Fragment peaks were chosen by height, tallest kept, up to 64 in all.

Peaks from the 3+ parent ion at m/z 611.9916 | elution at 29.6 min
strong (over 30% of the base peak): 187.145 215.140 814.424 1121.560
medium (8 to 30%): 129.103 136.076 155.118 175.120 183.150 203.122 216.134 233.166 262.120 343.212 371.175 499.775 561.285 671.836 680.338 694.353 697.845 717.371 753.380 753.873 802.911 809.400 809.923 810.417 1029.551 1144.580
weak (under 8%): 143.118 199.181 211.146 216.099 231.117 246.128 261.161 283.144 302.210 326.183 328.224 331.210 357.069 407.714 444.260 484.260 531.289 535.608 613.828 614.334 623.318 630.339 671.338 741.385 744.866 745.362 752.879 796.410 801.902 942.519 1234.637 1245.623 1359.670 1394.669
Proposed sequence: TLIFNTN[+0.9840]SKPSWTPAR
How sure: secure, 99%
Modified residues: deamidation on N7; Molecular formula: C83H128N22O25; Calculated mass: 1832.9421 Da; Precursor mass error: +5.9 ppm; Share of listed intensity explained: 63%; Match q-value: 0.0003; From protein: Ig-like domain-containing protein (A0A452R730)
Fragment ions: {"y1": 175.120, "a2": 187.145, "b2": 215.140, "int. NT": 216.099, "int. SK": 216.134, "int. IF-28": 233.166, "int. IF": 261.161, "int. FN": 262.120, "y3-17": 326.183, "b3": 328.224, "y3": 343.212, "int. PSW": 371.175, "y7^2": 407.714, "y4": 444.260, "y11^2": 623.318, "y5": 630.339, "y12-18^2": 671.338, "y12-18^2 M+1": 671.836, "y12^2": 680.338, "y6": 717.371, "y13-18^2": 744.866, "y13-17^2": 745.362, "y13^2": 753.873, "y7-18": 796.410, "y14-17^2": 801.902, "y14^2": 810.417, "y7": 814.424, "y8": 942.519, "y9": 1029.551, "y10": 1144.580, "y11": 1245.623, "y12": 1359.670}

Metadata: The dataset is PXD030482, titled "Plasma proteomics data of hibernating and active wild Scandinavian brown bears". The analysed material came from Ursus arctos arctos. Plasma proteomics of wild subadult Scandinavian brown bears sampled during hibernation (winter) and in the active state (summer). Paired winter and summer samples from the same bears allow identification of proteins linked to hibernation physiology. Sample conditions: material: blood plasma (EDTA); extract: 50K MWCO filter permeate. The peptides come from proteins digested with trypsin. Run on Q Exactive HF, fragmented with HCD.